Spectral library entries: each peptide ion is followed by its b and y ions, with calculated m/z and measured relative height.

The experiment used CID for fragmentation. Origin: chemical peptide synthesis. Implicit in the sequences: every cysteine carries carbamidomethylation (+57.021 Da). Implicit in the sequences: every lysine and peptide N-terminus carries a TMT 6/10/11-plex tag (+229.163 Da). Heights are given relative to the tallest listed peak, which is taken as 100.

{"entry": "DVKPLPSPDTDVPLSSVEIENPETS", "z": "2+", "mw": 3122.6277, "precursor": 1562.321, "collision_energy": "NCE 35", "mass_to_charge": [1722.968, 1346.228, 1623.899, 1168.144, 1011.660, 1407.825, 801.523, 1289.207, 1224.686, 1195.745, 861.988, 1500.743, 1401.674, 1459.276, 1509.800, 1933.105, 1010.572, 1103.622, 967.056, 898.576, 1928.897, 910.514, 1054.088, 1508.872, 1394.755, 918.405, 1108.713, 1716.817, 789.362, 1104.505, 1390.226, 1820.021, 444.266, 547.236, 1191.538, 1292.798, 1340.692], "intensity": [100, 97, 89, 64, 63, 62, 47, 43, 33, 31, 25, 19, 18, 18, 15, 14, 13, 9, 7, 6, 6, 5, 5, 5, 4, 3, 3, 3, 2, 2, 2, 2, 1, 1, 1, 1, 1], "assignment": ["b12", "b21++", "b11", "b18++", "b5", "b9", "b3", "b20++", "b19++", "b7", "b12++", "y14", "y13", "b23++", "b24++", "b14", "b15++", "b17++", "b14++", "b4", "y18", "b13++", "b16++", "b10", "b22++", "y8", "b6", "y16", "y7", "y10", "y24++", "b13", "b2", "y5", "y11", "b8", "y23++"]}

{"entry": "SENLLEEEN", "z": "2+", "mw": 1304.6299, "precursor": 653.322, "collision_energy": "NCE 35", "mass_to_charge": [915.498, 786.456, 1044.541, 673.372, 520.189, 391.146, 633.273, 1173.584, 560.288, 262.103, 746.357, 446.245, 860.400], "intensity": [100, 80, 32, 25, 24, 23, 19, 19, 9, 8, 8, 3, 3], "assignment": ["b6", "b5", "b7", "b4", "y4", "y3", "y5", "b8", "b3", "y2", "y6", "b2", "y7"]}

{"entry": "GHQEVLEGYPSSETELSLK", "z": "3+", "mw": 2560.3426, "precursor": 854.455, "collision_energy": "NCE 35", "mass_to_charge": [993.486, 660.366, 540.288, 1319.726, 1242.632, 576.392, 1037.002, 818.518, 621.819, 376.276, 821.899, 689.476, 780.420, 936.944, 489.360, 919.566, 1093.544, 511.777, 1022.547, 390.714, 893.504, 834.930, 1079.568, 447.256, 872.423, 770.409, 1048.609, 681.352, 713.862, 1135.641, 341.180, 670.346, 741.898, 424.251, 1138.086, 1222.673, 276.658, 552.309, 757.378, 460.287, 891.472, 1005.528, 1069.557, 345.242, 524.808, 611.840, 1482.789, 1539.810, 287.192, 288.700], "intensity": [100, 82, 78, 70, 69, 67, 52, 49, 44, 43, 43, 42, 38, 37, 35, 30, 29, 28, 22, 21, 21, 19, 16, 14, 14, 13, 13, 12, 12, 12, 10, 10, 9, 8, 8, 7, 5, 5, 5, 4, 3, 3, 3, 2, 2, 2, 2, 2, 1, 1], "assignment": ["b16++", "y10++", "b8++", "y10", "b9", "y3", "b17++", "y5", "b9++", "y1", "b13++", "y4", "b5", "b15++", "y2", "y6", "b18++", "b7++", "b7", "b5++", "b6", "y13++", "b8", "b6++", "b14++", "y12++", "y7", "b4", "b11++", "y8", "b4++", "b10++", "y11++", "b2", "y18++", "y9", "b3++", "b3", "b12++", "y6++", "y14++", "y16++", "y17++", "y4++", "y7++", "y9++", "y11", "y12", "b1", "y3++"]}

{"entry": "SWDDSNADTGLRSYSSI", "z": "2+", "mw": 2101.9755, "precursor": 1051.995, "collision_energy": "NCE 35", "mass_to_charge": [983.516, 1120.474, 733.335, 1370.655, 618.308, 1485.682, 986.448, 1005.448, 934.410, 774.368, 942.932, 899.416, 820.367, 882.468, 503.282, 1098.543, 1600.708, 712.362, 800.858, 1278.544, 1283.623, 1391.628, 743.344, 817.884, 825.446, 1221.522, 1786.788, 317.202, 585.293, 1169.580, 685.831, 893.898, 469.229, 492.261, 642.315, 1797.824], "intensity": [100, 79, 69, 54, 38, 26, 23, 17, 14, 13, 13, 11, 8, 8, 7, 6, 6, 5, 5, 5, 5, 5, 4, 4, 4, 4, 4, 3, 3, 3, 2, 2, 1, 1, 1, 1], "assignment": ["y9", "b8", "b4", "y13", "b3", "y14", "b16++", "b7", "b6", "b12++", "b15++", "b14++", "b5", "y8", "b2", "y10", "y15", "y6", "y15++", "b10", "y12", "b11", "y14++", "b13++", "y7", "b9", "y16", "b1", "y11++", "y11", "y13++", "y16++", "y4", "y9++", "y12++", "b14"]}

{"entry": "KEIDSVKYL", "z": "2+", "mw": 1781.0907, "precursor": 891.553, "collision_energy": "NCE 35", "mass_to_charge": [944.582, 838.524, 744.474, 826.005, 652.423, 716.471, 587.428, 1195.677, 1066.635, 953.551, 1130.682, 829.555, 1031.614, 472.794, 751.492, 516.310, 565.845], "intensity": [100, 90, 82, 60, 17, 17, 13, 13, 12, 10, 10, 8, 6, 4, 4, 2, 1], "assignment": ["b4", "y5", "b7++", "b8++", "y3", "b2", "b1", "y8", "y7", "y6", "b6", "b3", "b5", "b4++", "y4", "b5++", "b6++"]}